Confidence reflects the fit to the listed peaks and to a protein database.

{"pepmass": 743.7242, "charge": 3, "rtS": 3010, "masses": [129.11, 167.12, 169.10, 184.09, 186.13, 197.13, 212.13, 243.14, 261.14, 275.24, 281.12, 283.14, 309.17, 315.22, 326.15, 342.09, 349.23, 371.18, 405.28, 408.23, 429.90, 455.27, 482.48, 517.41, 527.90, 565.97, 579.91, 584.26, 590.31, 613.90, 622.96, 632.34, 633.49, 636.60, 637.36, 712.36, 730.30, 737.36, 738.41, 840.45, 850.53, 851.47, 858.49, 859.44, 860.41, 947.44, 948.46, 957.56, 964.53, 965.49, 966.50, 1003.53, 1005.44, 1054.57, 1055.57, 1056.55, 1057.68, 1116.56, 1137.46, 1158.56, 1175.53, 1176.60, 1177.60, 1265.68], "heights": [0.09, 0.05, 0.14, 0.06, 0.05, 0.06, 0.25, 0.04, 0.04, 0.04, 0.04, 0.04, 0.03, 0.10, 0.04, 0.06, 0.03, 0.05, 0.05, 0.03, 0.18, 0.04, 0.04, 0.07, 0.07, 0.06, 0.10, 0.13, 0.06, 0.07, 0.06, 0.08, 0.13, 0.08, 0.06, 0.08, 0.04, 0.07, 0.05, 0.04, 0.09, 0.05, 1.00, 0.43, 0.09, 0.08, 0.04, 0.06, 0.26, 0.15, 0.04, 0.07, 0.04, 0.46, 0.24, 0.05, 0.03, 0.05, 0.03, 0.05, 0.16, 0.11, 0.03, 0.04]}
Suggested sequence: GKEFQFLNPNPVPEDLEKK
Probability: 99%
Also possible: -
PTMs: none
Chemical formula: C102H157N25O31
Error: +1.4 ppm
Backbone bonds with an ion: 12 of 18
From protein: E3 ubiquitin-protein ligase TRIM31 (Trim31, Q8R0K2)
Precursor neutral mass: 2228.151 Da
Order not shown by the fragments: G1-K2, F4-Q5, P9-N10, P13-E14, L16-E17
Interpreted peaks: y7 (858.49), y9 (1054.57), y7 13C (859.44), b8 (964.53), y9 13C (1055.57), y7(2+) (429.90), b10 (1175.53), b8 13C (965.49), b2-NH3 (169.10), y11(2+) (633.49), b10 13C (1176.60), b3 (315.22), b7 (850.53), y1-H2O (129.11), b8-NH3 (947.44), y5 (632.34), y9(2+) (527.90), y4 (517.41), b6 (737.36), y8 (957.56), b5 (590.31), b7 13C (851.47), b2 (186.13), b10-NH3 (1158.56), y11 (1265.68), y7-H2O (840.45), y2 (275.24), b8-NH3 13C (948.46)

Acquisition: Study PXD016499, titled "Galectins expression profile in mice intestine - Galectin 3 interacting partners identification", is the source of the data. The origin of the sample is Mus musculus. Recorded for this sample: strain: C57BL/6; material: jejunum enterocytes. The peptides result from digestion with trypsin. Fragmentation was carried out by HCD. Expect fragment mass errors of up to 0.5 m/z.